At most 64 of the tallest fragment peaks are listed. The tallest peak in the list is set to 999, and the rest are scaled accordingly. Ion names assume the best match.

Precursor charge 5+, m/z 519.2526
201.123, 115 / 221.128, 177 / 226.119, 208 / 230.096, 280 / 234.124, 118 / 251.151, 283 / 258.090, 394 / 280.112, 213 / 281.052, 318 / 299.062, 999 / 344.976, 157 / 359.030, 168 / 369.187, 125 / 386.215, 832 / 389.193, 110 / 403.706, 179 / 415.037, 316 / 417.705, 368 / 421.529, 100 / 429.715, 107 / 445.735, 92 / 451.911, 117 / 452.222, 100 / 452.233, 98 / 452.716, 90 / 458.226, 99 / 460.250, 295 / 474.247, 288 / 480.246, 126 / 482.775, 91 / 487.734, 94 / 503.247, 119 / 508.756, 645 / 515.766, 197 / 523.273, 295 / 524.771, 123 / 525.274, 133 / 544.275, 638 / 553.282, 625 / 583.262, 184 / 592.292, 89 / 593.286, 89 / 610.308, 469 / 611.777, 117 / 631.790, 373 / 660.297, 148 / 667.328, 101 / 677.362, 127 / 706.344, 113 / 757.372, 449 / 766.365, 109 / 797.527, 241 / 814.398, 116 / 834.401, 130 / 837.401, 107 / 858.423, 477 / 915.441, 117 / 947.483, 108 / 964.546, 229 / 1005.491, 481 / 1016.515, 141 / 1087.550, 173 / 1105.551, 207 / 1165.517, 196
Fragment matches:
mz,ion
386.215,y3 +PNR
523.273,y4 +H
610.308,y5 +S
757.372,y6 +F
858.423,y7 +T
429.715,y7^2+
1005.491,y8 +F
503.247,y8^2+
1165.517,y9 +C[Carbamidomethyl]
583.262,y9^2+
631.790,y10^2+ +P
421.529,y10^3+
251.151,b2 +LH
706.344,b5 +NFH[Carbamidomethyl]
834.401,b6 +Q
417.705,b6^2+
947.483,b7 +L
474.247,b7^2+
1105.551,b9 +SA
553.282,b9^2+
369.187,b9^3+
592.292,y5-18
593.286,y5-17
1016.515,b8-18
508.756,b8-18^2+
1087.550,b9-18
544.275,b9-18^2+
201.123,internal LS
226.119,internal PQ
230.096,internal PC[Carbamidomethyl]-28
258.090,internal PC[Carbamidomethyl]
Best hit: LHNFH[Carbamidomethyl]QLSAPQPC[Carbamidomethyl]FTFSHPNR
Probability: 0.70
Other contenders: -

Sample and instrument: The sample was sourced from Homo sapiens. Sample conditions: strain: HEK293T; material: cells; treatment: paclitaxel (mitotic arrest); time: mitosis; medium: DMEM with 10% fetal bovine serum; extract: anti-FLAG immunoprecipitation, in-gel digest. Digestion protease: trypsin. Fragmentation was carried out by HCD, with Q Exactive HF as the instrument.